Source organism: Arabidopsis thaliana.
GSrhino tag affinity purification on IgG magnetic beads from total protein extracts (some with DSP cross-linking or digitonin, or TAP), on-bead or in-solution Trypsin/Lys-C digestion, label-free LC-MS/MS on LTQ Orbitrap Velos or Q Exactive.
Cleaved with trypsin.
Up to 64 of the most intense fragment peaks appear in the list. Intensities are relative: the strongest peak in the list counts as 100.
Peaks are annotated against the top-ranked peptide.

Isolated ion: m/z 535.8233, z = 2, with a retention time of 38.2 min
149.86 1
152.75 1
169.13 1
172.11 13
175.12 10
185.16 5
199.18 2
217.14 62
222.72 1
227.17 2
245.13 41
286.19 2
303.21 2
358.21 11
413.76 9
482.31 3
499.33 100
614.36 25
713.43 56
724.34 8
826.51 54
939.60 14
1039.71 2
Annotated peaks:
mz,ion
175.12,y1
303.21,y2
499.33,y4
614.36,y5
713.43,y6
826.51,y7
413.76,y7++
245.13,b2
358.21,b3
286.19,y2-NH3
482.31,y4-NH3
217.14,a2
199.18,int. LI-CO
227.17,int. LI
Top candidate: MLIVDPVKR, 0.99
Elemental formula: C48H87N13O12S; Calculated mass: 1069.6318 Da; Mass error: +0.2 ppm; Matched intensity: 89%; Bond coverage: 6 of 8; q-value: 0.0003; Residues the ladder does not order: M1-L2, P6-V7